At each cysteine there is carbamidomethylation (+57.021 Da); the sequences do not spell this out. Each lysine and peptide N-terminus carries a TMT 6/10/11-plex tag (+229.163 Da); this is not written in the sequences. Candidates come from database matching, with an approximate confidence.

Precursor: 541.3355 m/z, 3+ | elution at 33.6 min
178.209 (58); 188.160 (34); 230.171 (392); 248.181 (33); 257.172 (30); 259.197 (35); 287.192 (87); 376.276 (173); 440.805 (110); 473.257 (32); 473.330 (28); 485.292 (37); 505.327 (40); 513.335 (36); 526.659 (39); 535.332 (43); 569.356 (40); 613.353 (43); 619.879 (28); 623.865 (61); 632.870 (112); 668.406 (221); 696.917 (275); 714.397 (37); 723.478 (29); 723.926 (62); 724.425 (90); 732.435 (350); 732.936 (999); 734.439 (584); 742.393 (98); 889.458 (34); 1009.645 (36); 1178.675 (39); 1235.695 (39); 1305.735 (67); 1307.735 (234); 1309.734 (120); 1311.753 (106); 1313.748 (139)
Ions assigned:
376.276 → y1
440.805 → y3++
1009.645 → y4
505.327 → y4++
569.356 → y5++
619.879 → y6++
668.406 → y7++
287.192 → b1
485.292 → b3
613.353 → b4
742.393 → b5
889.458 → b6
623.865 → b7++
259.197 → a1
714.397 → a5
535.332 → precursor-H2O+++
230.171 → cleaved tag
Call: GPTQEFKK (confident)
Error: +2.4 ppm
Matched intensity: 30%
Bonds covered: 7 of 7
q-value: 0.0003
Measured neutral mass: 1620.985 Da

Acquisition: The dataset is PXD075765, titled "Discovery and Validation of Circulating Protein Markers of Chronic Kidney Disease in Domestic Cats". The specimen is from Felis catus. The enzyme used for digestion was trypsin. Instrument = Orbitrap Fusion Lumos.